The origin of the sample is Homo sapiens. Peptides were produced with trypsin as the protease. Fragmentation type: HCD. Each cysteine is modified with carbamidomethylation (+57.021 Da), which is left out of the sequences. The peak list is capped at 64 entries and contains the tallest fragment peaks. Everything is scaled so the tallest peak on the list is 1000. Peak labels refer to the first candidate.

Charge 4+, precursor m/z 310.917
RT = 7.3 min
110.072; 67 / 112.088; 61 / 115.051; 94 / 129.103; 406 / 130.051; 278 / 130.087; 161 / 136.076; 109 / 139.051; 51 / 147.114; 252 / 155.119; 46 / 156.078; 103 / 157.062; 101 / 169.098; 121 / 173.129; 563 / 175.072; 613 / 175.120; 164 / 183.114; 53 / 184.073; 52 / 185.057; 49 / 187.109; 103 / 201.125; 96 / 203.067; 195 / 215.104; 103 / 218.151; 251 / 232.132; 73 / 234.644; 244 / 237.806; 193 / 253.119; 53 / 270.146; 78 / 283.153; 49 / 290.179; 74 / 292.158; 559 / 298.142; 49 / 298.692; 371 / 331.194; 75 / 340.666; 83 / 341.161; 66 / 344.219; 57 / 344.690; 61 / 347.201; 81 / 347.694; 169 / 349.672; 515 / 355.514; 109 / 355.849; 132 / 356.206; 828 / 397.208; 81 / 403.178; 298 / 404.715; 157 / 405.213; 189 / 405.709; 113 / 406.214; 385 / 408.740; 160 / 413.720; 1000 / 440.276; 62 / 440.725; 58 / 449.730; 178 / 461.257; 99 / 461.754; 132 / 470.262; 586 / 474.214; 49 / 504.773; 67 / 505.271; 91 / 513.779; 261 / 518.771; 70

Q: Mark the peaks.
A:
- y1, 147.114
- y3, 440.276
- y4++, 298.692
- y5++, 356.206
- y5+++, 237.806
- y6++, 413.720
- y7++, 470.262
- y8++, 513.779
- b2, 215.104
- y1-H2O, 129.103
- y1-NH3, 130.087
- y4-NH3++, 290.179
- y5-H2O++, 347.201
- y5-NH3++, 347.694
- y6-H2O++, 404.715
- y7-H2O++, 461.257
- y7-NH3++, 461.754
- y8-H2O++, 504.773
- b4-H2O, 397.208
- a2, 187.109
- internal SI-CO, 173.129
- internal DS-CO, 175.072
- internal SI-H2O, 183.114
- internal DS-H2O, 185.057
- internal SI, 201.125
- internal DS, 203.067
- H immonium, 110.072
- R-NH3 immonium, 112.088

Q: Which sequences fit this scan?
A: VDSIDDRHRK, almost certain

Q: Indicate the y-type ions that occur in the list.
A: y1, y3, y4, y5, y6, y7 and y8.

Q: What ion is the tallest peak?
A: That peak, m/z 413.720, is y6++: the last 6 residues (DDRHRK), charge 2+.

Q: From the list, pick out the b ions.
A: b2.

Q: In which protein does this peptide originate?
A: Spectrin beta chain, non-erythrocytic 1 (SPTBN1, Q01082), residues 1250 to 1259.